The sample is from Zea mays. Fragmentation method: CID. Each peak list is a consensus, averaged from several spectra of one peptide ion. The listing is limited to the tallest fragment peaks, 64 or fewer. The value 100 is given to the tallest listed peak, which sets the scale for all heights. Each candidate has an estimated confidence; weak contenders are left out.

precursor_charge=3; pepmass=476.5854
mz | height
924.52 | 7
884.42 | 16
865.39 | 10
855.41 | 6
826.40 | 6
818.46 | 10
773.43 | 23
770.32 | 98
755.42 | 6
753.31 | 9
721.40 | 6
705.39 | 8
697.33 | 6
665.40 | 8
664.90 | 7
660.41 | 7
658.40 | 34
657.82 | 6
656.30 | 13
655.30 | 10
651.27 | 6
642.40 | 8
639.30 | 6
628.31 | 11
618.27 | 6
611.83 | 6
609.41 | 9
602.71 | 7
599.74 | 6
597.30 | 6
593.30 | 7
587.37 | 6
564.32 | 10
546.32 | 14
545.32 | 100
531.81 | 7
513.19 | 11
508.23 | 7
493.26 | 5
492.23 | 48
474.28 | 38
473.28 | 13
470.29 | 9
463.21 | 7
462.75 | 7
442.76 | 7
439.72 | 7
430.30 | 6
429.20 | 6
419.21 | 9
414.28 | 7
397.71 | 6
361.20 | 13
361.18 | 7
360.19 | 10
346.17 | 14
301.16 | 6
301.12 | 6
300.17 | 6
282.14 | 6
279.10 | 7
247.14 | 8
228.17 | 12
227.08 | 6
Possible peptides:
- KESFYDLALDVK 0.99
Mods: none; Formula: C66H102N14O21; Calculated mass: 1426.7344 Da; Backbone bonds with an ion: 6 of 11; Order not fixed by the main ion series: K1-F4, D10-K12
Peak annotations: 228.17: y2-H2O | 361.20: y3 | 463.21: int YDLA | 474.28: y4 | 492.23: b4 | 513.19: int SFYD | 545.32: y5 | 546.32: y5 isotope | 655.30: b5 | 658.40: y6 | 755.42: y7-H2O | 770.32: b6 | 773.43: y7 | 865.39: b7-H2O